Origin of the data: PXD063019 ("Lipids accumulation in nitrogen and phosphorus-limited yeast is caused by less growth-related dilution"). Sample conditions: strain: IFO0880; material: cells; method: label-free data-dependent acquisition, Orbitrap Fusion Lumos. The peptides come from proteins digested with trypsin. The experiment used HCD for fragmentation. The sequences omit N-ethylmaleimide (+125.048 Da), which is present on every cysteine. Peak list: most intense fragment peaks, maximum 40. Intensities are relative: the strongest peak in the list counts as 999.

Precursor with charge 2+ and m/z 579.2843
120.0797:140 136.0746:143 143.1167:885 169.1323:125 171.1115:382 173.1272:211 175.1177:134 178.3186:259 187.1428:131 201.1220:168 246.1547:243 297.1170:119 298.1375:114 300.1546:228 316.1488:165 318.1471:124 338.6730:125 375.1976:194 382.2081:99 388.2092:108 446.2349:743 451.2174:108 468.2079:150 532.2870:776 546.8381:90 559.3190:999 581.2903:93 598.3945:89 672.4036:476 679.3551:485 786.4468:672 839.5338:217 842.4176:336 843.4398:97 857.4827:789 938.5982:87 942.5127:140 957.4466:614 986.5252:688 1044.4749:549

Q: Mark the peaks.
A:
| m/z | ion |
|---|---|
| 532.2870 | y4 |
| 957.4466 | y7 |
| 1044.4749 | y8 |
| 679.3551 | y5 |
| 842.4176 | y6 |
| 173.1272 | a2 |
| 201.1220 | b2 |
| 316.1488 | b3 |
| 136.0746 | imm(Y) |
| 120.0797 | imm(F) |
| 298.1375 | b3-H2O |

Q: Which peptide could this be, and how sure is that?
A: LSDYFPRPY
Probability correct: 99%
Not ruled out: none in contention

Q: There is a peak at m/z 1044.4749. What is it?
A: m/z: 1044.4749 | Ion: y8 | Description: the last 8 residues (SDYFPRPY), charge 1+

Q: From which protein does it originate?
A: quinol--cytochrome-c reductase (RHTO0S_01e16226g, A0A061AGC8, Rhodotorula toruloides), residues 160 to 168; the same sequence is also encoded elsewhere (other genes: 2).

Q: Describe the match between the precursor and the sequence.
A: The theoretical value, m/z 579.2849, yields a relative error of -1.1 ppm.